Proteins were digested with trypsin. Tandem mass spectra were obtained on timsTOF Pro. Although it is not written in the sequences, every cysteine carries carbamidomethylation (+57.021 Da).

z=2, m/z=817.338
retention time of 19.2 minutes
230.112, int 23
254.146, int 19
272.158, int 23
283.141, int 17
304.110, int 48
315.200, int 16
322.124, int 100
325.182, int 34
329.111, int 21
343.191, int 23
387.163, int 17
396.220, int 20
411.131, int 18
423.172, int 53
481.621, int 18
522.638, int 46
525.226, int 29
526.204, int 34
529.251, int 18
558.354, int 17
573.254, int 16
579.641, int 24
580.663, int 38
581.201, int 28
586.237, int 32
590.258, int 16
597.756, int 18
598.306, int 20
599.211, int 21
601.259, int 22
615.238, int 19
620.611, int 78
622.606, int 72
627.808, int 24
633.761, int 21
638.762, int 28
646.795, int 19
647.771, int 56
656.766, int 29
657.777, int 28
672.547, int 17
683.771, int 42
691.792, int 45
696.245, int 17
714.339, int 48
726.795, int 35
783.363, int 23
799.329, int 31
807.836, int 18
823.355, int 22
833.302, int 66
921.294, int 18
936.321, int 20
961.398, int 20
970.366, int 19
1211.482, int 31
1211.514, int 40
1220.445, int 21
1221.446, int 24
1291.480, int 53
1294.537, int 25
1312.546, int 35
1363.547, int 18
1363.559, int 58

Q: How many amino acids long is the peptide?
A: Peptide length = 16 residues.

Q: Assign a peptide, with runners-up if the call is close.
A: ISAAADGQSCSYTSSE 0.99

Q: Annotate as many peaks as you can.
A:
| m/z | ion |
|---|---|
| 230.112 | internal-SAA |
| 254.146 | b(3)-H2O |
| 272.158 | b(3) |
| 304.110 | y(3)-H2O |
| 315.200 | a(4) |
| 322.124 | y(3) |
| 325.182 | b(4)-H2O |
| 343.191 | b(4) |
| 396.220 | b(5)-H2O |
| 411.131 | internal-CSY |
| 423.172 | y(4) |
| 529.251 | b(6) |
| 586.237 | y(5) |
| 714.339 | b(8) |
| 783.363 | b(9)-H2O |
| 833.302 | y(7) |
| 961.398 | b(10) |
| 1211.514 | b(12) |
| 1220.445 | y(11) |
| 1221.446 | y(11) isotope |
| 1291.480 | y(12) |
| 1294.537 | b(13)-H2O |
| 1312.546 | b(13) |

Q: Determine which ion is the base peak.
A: The peak at m/z 322.124 comes from y(3), that is, the last 3 residues (SSE), charge 1+.